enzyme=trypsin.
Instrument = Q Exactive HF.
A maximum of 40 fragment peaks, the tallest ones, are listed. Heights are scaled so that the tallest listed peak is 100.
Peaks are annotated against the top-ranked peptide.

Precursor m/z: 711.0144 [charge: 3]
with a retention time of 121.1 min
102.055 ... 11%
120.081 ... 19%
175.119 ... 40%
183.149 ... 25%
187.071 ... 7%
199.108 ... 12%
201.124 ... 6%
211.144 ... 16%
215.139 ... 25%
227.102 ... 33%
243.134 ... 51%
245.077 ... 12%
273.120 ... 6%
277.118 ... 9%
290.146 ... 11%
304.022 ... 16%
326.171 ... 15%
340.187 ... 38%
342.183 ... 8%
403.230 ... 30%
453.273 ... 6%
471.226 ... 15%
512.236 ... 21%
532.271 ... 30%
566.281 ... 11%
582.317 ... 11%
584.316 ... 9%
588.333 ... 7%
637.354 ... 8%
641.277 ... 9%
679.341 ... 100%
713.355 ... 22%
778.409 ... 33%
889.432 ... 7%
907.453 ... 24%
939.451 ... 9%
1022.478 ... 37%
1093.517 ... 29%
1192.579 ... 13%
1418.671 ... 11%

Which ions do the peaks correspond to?
175.12 → y1 +R
290.15 → y2 +D
403.23 → y3 +L
532.27 → y4 +E
679.34 → y5 +F
778.41 → y6 +V
907.45 → y7 +E
1022.48 → y8 +D
1093.52 → y9 +A
1192.58 → y10 +V
1418.67 → y12 +PE
243.13 → b2 +LE
471.23 → b4 +MP
584.32 → b5 +I
713.36 → b6 +E
939.45 → b8 +PE
273.12 → y2-17
889.43 → y7-18
215.14 → a2
183.15 → PI-28 internal
187.07 → AD internal
199.11 → EP-28 internal
211.14 → PI internal
227.10 → EP internal
245.08 → DE internal
277.12 → FE internal
326.17 → PEV internal
340.19 → PIE internal
342.18 → MPI internal
512.24 → PEVAD internal
566.28 → PIEPE internal
641.28 → PEVADE internal
102.06 → imm. E
120.08 → imm. F

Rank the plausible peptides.
  LEMPIEPEVADEVFELDR: 0.99

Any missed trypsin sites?
Missed cleavages: none.